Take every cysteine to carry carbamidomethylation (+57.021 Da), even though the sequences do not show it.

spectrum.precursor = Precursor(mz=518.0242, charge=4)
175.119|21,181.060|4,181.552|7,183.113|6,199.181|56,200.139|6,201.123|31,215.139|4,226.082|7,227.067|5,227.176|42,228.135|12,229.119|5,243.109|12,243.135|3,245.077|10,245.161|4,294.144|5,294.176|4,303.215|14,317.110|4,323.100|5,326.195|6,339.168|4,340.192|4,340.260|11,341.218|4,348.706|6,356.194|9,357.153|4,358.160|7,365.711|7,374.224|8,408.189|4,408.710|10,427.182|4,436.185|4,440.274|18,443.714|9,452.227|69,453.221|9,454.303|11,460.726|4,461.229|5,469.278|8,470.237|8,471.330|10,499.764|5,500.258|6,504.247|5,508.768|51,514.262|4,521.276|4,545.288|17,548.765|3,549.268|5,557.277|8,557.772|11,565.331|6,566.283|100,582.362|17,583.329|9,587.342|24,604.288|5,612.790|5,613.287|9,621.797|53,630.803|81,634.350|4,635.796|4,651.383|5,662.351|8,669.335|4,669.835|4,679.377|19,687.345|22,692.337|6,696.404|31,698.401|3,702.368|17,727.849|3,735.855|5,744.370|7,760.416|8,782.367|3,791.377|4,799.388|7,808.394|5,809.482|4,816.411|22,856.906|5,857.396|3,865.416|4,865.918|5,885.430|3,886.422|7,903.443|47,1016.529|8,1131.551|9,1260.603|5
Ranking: {"IILNQNLEDLSNDFHKR": 0.99}
PTMs: none; Calculated mass: 2068.0702 Da; Share of listed intensity explained: 81%; Bond coverage: 15 of 16; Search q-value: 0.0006; Stretches of unproven order: none
Assigned peaks:
566.28 y9^2
630.80 y10^2
452.23 y7^2
199.18 a2
621.80 y10-H2O^2
508.77 y8^2
903.44 y7
227.18 b2
201.12 internal LS
696.40 b6
587.34 y4
816.41 y6
687.35 y11^2
175.12 y1
679.38 b6-NH3
440.27 y3
582.36 b5
702.37 y5
303.22 y2
228.14 internal LN
243.11 internal NQ
340.26 b3
557.77 y9-NH3^2
454.30 b4
245.08 internal ED
408.71 y6^2
443.71 y7-NH3^2
1131.55 y9
356.19 internal LNQ
1016.53 y8
557.28 y9-H2O^2
470.24 internal LNQN
469.28 internal ILNQ
799.39 y6-NH3
886.42 y7-NH3
358.16 internal LED
744.37 y12^2
183.11 internal LS-H2O
200.14 internal LN-CO
565.33 b5-NH3
500.26 y8-NH3^2
227.07 internal ED-H2O
856.91 y14-NH3^2
229.12 internal DL
865.92 y14^2 13C
808.39 y13^2
1260.60 y10
499.76 y8-H2O^2
735.86 y12-NH3^2
357.15 internal NQN
809.48 b7
865.42 y14^2
215.14 internal LE-CO
341.22 internal ILN
294.18 y4^2
317.11 internal SND
243.14 internal LE
885.43 y7-H2O

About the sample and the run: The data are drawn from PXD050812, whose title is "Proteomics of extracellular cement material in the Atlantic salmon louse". The sample was sourced from Lepeophtheirus salmonis. Sample details: material: cement (egg string material); time: adult female; extract: SDS-PAGE gel band at 100 kDa. The protease used was trypsin. Fragmentation by HCD; spectra measured on Orbitrap Eclipse.